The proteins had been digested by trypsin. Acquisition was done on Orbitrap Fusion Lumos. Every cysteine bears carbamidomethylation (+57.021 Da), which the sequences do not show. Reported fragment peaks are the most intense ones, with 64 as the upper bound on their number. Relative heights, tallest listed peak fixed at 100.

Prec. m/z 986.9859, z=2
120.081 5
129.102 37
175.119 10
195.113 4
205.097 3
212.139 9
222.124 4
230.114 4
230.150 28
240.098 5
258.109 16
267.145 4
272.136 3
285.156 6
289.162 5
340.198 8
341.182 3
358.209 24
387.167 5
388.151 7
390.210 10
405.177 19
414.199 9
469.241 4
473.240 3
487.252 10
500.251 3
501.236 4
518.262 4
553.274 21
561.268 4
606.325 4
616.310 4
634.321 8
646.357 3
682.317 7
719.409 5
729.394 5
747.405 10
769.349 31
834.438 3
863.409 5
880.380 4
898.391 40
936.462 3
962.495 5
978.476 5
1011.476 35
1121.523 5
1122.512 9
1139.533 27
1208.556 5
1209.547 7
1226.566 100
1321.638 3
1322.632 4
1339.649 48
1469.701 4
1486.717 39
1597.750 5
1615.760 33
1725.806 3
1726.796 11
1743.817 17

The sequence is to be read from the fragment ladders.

Precursor at m/z 986.9859 and 2+, hence neutral mass 1971.957 Da.

Starting from water plus a proton (19.018), the y series reads from the C-terminus:
y1 175.119: +156.101 = R
y2 289.162: +114.043 = N
y3 390.210: +101.048 = T
y4 553.274: +163.064 = Y
y5 682.317: +129.043 = E
y6 769.349: +87.032 = S
y7 898.391: +129.042 = E
y8 1011.476: +113.085 = L/I
y9 1139.533: +128.057 = Q
y10 1226.566: +87.033 = S
y11 1339.649: +113.083 = L/I
y12 1486.717: +147.068 = F
y13 1615.760: +129.043 = E
y14 1743.817: +128.057 = Q
Whole peptide (MH+) minus the last y ion: 229.15 = a gap (could be K + T, in either order)

Stepping through the b ions from the N-terminus, beginning from a proton (1.007):
b2 230.150: +229.143 = a gap (could be K + T, in either order)
b3 358.209: +128.059 = Q
b4 487.252: +129.043 = E
b5 634.321: +147.069 = F
b6 747.405: +113.084 = L/I
b7 834.438: +87.033 = S
b8 962.495: +128.057 = Q

Partial sequence: {229.143}QEFLSQLESEYTNR. L stands for leucine or isoleucine, which have the same mass.

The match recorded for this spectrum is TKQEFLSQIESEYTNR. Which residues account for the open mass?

The gap of 229.143 is TK, calculated 229.143.
Its calculated mass is 1971.954 Da, and the precursor gives 1971.957.

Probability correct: 0.99
What each peak is: 120.081 [Imm-F], 175.119 [y1], 212.139 [b2-H2O], 230.114 [int QE-CO], 230.150 [b2], 240.098 [int QE-H2O], 258.109 [int QE], 272.136 [y2-NH3], 289.162 [y2], 340.198 [b3-H2O], 341.182 [b3-NH3], 358.209 [b3], 387.167 [int QEF-H2O], 390.210 [y3], 405.177 [int QEF], 469.241 [b4-H2O], 473.240 [b8-NH3 2+], 487.252 [b4], 518.262 [int QEFL], 553.274 [y4], 561.268 [y9-H2O 2+], 606.325 [a5], 616.310 [b5-H2O], 634.321 [b5], 682.317 [y5], 719.409 [a6], 729.394 [b6-H2O], 747.405 [b6], 769.349 [y6], 834.438 [b7], 863.409 [y14-H2O 2+], 880.380 [y7-H2O], 898.391 [y7], 936.462 [y15 2+], 962.495 [b8], 978.476 [p-NH3 2+], 1011.476 [y8], 1121.523 [y9-H2O], 1122.512 [y9-NH3], 1139.533 [y9], 1208.556 [y10-H2O], 1209.547 [y10-NH3], 1226.566 [y10], 1321.638 [y11-H2O], 1322.632 [y11-NH3], 1339.649 [y11], 1469.701 [y12-NH3], 1486.717 [y12], 1597.750 [y13-H2O], 1615.760 [y13], 1725.806 [y14-H2O], 1726.796 [y14-NH3], 1743.817 [y14]